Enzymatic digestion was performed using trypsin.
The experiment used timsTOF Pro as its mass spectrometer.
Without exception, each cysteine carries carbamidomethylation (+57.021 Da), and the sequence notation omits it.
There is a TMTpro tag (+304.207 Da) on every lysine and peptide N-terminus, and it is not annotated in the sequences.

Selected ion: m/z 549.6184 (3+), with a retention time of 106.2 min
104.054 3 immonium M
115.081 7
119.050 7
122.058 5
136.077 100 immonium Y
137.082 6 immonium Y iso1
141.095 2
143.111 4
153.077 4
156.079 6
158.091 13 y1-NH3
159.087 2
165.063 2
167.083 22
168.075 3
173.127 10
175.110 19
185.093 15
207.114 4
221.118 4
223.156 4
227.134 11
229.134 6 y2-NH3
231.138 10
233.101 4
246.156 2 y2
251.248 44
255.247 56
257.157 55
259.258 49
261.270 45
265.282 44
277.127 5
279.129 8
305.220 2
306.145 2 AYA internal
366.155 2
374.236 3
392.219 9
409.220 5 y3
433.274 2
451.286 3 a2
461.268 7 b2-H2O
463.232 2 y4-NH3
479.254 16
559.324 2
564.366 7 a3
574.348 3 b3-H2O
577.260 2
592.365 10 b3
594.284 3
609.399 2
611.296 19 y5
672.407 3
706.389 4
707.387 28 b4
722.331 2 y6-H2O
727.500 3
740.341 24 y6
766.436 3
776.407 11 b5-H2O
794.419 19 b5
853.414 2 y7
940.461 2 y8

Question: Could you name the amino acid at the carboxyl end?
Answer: Residue: arginine (R).

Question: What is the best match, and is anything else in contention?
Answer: SSLDSIEMAYAR (0.99)

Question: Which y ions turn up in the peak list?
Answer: y2, y3, y5, y6, y7 and y8.

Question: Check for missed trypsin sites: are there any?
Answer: No, none.

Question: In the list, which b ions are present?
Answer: b3, b4 and b5.